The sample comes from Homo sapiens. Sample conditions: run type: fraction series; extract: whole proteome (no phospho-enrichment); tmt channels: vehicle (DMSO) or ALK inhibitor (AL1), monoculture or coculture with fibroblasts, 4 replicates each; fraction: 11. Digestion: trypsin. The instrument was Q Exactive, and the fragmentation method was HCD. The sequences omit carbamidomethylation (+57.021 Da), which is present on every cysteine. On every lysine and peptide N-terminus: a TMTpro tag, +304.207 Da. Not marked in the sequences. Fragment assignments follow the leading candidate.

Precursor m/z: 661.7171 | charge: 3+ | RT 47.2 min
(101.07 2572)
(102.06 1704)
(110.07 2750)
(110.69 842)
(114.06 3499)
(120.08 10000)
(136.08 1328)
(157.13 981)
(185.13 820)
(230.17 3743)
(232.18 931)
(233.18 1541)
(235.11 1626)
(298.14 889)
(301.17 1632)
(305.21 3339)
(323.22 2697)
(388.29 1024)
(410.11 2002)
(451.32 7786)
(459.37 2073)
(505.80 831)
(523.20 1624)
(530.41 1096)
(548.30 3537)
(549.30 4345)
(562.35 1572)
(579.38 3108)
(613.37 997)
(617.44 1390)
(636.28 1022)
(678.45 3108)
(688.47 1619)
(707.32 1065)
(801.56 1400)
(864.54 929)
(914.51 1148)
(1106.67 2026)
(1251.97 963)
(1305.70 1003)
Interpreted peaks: 451.32 is y1 +K | 579.38 is y2 +Q | 678.45 is y3 +V | 864.54 is y5 +SV | 1106.67 is y7 +LE | 1305.70 is b9 | 562.35 is y2-NH3 | 101.07 is immonium Q | 102.06 is immonium E | 305.21 is intact tag
Sequence: TAREDLESVVQK
Estimated confidence: 0.90
Mass error: +0.1 ppm; Bond coverage: 5 of 11; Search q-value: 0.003; Protein: Rab proteins geranylgeranyltransferase component A 1 (CHM, P24386); Residues whose order the peaks leave open: T1-D5, L6-E7, S8-V9